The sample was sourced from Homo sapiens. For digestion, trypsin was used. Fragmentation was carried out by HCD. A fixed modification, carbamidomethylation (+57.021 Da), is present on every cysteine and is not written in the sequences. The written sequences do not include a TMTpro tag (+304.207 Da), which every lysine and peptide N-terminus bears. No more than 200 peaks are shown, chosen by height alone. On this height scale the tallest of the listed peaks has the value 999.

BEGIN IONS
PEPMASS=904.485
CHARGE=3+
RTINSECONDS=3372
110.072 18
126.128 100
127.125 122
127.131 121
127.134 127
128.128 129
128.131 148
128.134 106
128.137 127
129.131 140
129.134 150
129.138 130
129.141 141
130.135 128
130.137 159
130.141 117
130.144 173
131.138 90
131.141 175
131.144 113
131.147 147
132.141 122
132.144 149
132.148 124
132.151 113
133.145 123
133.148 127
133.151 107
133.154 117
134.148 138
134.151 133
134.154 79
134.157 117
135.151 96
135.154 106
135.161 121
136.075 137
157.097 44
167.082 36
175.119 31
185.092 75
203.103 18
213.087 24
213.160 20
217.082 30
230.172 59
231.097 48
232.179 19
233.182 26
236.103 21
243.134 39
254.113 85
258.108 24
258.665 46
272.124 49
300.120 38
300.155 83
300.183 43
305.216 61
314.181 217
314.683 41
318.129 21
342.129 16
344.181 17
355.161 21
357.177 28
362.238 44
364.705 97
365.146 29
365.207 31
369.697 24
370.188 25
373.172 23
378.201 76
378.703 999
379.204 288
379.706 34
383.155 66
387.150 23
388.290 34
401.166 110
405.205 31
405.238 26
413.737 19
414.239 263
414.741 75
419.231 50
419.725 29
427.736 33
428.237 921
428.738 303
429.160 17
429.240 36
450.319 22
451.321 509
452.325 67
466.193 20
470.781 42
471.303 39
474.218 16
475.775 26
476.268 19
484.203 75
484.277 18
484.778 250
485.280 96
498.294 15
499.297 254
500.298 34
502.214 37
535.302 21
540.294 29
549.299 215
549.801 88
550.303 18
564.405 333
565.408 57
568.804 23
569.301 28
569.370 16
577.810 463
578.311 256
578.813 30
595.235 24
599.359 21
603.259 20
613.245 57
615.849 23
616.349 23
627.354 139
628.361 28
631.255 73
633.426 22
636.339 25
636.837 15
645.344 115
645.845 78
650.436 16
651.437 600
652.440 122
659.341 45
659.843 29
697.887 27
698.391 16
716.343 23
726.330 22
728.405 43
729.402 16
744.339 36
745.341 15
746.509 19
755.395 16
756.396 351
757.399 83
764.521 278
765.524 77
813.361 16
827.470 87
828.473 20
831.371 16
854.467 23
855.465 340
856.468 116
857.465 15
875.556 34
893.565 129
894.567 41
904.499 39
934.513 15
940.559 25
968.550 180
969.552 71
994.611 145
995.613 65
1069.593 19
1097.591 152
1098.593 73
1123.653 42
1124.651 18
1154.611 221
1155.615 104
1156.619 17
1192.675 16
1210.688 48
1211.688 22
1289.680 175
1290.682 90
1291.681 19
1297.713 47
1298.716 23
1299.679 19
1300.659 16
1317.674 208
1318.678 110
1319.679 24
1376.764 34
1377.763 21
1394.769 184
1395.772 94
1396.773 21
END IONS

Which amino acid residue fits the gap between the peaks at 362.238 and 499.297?
Spacing 137.059 -> histidine (H), residue mass 137.059.

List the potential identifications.
GHQEVLEGYPSSETELSLK
How sure: 0.99

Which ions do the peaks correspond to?
ion	m/z
imm. H	110.072
tag reporter	126.128
tag reporter	127.125
tag reporter	127.131
tag reporter	127.134
tag reporter	128.128
tag reporter	128.131
tag reporter	128.134
tag reporter	128.137
tag reporter	129.131
tag reporter	129.134
tag reporter	129.138
tag reporter	129.141
tag reporter	130.135
tag reporter	130.137
tag reporter	130.141
tag reporter	130.144
tag reporter	131.138
tag reporter	131.141
tag reporter	131.144
tag reporter	131.147
tag reporter	132.141
tag reporter	132.144
tag reporter	132.148
tag reporter	132.151
tag reporter	133.145
tag reporter	133.148
tag reporter	133.151
tag reporter	133.154
tag reporter	134.148
tag reporter	134.151
tag reporter	134.154
tag reporter	134.157
tag reporter	135.151
tag reporter	135.154
tag reporter	135.161
imm. Y	136.075
internal PS-CO	157.097
internal PS-H2O	167.082
internal PS	185.092
internal ET-CO	203.103
internal ET-H2O	213.087
internal VL	213.160
internal SE	217.082
internal ET	231.097
internal LE	243.134
internal PSS-H2O	254.113
internal QE	258.108
internal PSS	272.124
internal SET-H2O	300.120
internal LEG	300.155
intact tag	305.216
b3(2+)	314.181
b3(2+) iso1	314.683
internal SET	318.129
internal TEL	344.181
internal QEV	357.177
b1	362.238
b4-H2O(2+)	369.697
b4-NH3(2+)	370.188
b4(2+)	378.703
b4(2+) iso1	379.204
b4(2+) iso2	379.706
internal PSSE	401.166
b5-H2O(2+)	419.231
b5-NH3(2+)	419.725
b5(2+)	428.237
b5(2+) iso1	428.738
b5(2+) iso2	429.240
y1	451.321
y1 iso1	452.325
a2	471.303
b6-H2O(2+)	475.775
b6-NH3(2+)	476.268
b6(2+)	484.778
b6(2+) iso1	485.280
b2	499.297
b2 iso1	500.298
internal PSSET	502.214
b7-H2O(2+)	540.294
b7(2+)	549.299
b7(2+) iso1	549.801
b7(2+) iso2	550.303
y2	564.405
y2 iso1	565.408
b8-H2O(2+)	568.804
b8-NH3(2+)	569.301
b8(2+)	577.810
b8(2+) iso1	578.311
b8(2+) iso2	578.813
a3	599.359
b3	627.354
b3 iso1	628.361
internal PSSETE	631.255
y3-H2O	633.426
y3	651.437
y3 iso1	652.440
b9(2+)	659.341
b9(2+) iso1	659.843
y10(2+)	697.887
y10(2+) iso1	698.391
a4	728.405
a4 iso1	729.402
y4-H2O	746.509
b4	756.396
b4 iso1	757.399
y4	764.521
y4 iso1	765.524
a5	827.470
a5 iso1	828.473
b5	855.465
b5 iso1	856.468
b5 iso2	857.465
y5-H2O	875.556
y5	893.565
y5 iso1	894.567
a6	940.559
b6	968.550
b6 iso1	969.552
y6	994.611
y6 iso1	995.613
a7	1069.593
b7	1097.591
b7 iso1	1098.593
y7	1123.653
y7 iso1	1124.651
b8	1154.611
b8 iso1	1155.615
b8 iso2	1156.619
y8-H2O	1192.675
y8	1210.688
y8 iso1	1211.688
a9	1289.680
a9 iso1	1290.682
a9 iso2	1291.681
y9	1297.713
y9 iso1	1298.716
b9-NH3	1300.659
b9	1317.674
b9 iso1	1318.678
b9 iso2	1319.679
y10-H2O	1376.764
y10-H2O iso1	1377.763
y10	1394.769
y10 iso1	1395.772
y10 iso2	1396.773

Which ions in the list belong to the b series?
b1, b2, b3, b4, b5, b6, b7, b8 and b9.

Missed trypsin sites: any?
None were missed.

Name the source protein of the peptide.
Ankyrin repeat domain-containing protein 50 (ANKRD50, Q9ULJ7), residues 1389 to 1407.

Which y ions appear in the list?
y1, y2, y3, y4, y5, y6, y7, y8, y9 and y10.